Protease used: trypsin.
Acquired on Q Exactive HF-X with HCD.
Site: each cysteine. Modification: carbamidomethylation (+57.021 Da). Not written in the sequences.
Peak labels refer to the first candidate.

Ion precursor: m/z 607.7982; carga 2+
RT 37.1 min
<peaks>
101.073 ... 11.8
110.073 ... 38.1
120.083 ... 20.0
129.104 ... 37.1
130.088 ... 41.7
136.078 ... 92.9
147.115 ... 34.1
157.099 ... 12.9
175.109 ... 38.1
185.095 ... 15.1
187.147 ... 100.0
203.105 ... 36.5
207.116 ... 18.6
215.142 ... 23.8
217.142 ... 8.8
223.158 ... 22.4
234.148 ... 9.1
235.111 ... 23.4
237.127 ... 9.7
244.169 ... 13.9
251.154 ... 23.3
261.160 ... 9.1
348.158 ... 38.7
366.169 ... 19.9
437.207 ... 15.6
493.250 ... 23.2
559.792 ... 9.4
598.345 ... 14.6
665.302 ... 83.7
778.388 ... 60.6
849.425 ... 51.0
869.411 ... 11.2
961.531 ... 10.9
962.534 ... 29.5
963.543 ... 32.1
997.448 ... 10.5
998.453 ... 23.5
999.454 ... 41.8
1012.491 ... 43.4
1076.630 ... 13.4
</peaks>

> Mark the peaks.
mz,ion
136.078,imm Y
665.302,y6
778.388,y7
849.425,y8
1012.491,y9
130.088,y1-NH3
348.158,b3-H2O
175.109,a2
129.104,y1-H2O
203.105,b2
147.115,y1
235.111,int YA
493.250,y4
366.169,b3
207.116,int YA-CO
437.207,b4
185.095,b2-H2O

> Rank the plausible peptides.
TTYAIGDTNMK
P(correct): 99%
Alternatives: -